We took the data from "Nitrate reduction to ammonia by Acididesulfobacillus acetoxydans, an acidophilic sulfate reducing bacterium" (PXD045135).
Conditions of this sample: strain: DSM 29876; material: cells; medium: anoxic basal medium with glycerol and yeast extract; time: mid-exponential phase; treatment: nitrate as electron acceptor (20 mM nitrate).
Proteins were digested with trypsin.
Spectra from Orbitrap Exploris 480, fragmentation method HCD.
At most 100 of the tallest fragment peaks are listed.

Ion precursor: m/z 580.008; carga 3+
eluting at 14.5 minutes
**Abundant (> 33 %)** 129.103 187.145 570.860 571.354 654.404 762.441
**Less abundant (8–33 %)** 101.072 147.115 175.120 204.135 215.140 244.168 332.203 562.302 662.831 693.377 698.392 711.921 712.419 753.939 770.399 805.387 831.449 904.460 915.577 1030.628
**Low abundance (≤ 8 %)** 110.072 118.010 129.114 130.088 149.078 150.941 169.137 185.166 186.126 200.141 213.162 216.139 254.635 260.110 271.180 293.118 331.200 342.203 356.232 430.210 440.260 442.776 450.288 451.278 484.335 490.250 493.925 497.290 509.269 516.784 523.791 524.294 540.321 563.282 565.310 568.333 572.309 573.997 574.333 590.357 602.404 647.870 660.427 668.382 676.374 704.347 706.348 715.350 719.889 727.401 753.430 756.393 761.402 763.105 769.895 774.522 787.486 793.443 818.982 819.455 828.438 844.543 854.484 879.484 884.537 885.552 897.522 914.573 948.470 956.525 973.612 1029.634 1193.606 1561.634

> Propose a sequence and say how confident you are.
TLTDGRPLPGQSIVRK 0.99

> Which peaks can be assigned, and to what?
[(101.072, "imm Q"), (129.103, "y1-H2O+"), (129.114, "imm R"), (130.088, "y1-NH3+"), (147.115, "y1+"), (187.145, "a2+"), (215.140, "b2+"), (430.210, "internal TDGR"), (442.776, "y8++"), (573.997, "p-H2O+++"), (574.333, "p-NH3+++"), (602.404, "y5+"), (654.404, "y12++"), (711.921, "y13++"), (712.419, "y13++ 13C"), (753.430, "y14-H2O++"), (753.939, "y14-NH3++"), (762.441, "y14++"), (787.486, "y7+"), (818.982, "y15++"), (854.484, "b8+"), (884.537, "y8+")]